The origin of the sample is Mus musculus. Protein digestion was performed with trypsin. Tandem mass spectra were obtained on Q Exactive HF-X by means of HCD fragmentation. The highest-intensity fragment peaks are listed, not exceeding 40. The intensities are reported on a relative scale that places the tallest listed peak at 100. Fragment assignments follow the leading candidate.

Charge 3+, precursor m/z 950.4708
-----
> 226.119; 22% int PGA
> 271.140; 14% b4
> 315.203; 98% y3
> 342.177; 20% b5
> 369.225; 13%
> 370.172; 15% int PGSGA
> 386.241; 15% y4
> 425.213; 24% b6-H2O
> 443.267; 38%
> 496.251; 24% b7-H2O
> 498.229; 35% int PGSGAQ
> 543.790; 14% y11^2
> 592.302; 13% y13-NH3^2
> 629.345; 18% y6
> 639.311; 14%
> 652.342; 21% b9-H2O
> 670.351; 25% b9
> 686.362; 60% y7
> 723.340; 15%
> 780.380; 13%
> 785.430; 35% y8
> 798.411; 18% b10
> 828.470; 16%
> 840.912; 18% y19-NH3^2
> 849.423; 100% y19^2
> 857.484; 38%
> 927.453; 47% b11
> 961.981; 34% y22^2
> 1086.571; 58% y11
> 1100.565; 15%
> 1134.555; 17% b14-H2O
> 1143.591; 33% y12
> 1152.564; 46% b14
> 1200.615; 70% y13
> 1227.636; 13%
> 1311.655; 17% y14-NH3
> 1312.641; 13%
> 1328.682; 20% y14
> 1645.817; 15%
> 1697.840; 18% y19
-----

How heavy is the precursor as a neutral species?
2848.391 Da [(m/z − 1.00728) × 3].

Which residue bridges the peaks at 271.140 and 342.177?
Observed 71.037, residue mass 71.037, matched to alanine (A).

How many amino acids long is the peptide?
33 residues.

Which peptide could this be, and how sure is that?
AGAAATAGVQEPGAPGSGAQGGPGFVGWGAPAK
Certainty: 0.99

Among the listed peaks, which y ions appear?
y3, y4, y6, y7, y8, y11, y12, y13, y14, y19 and y22.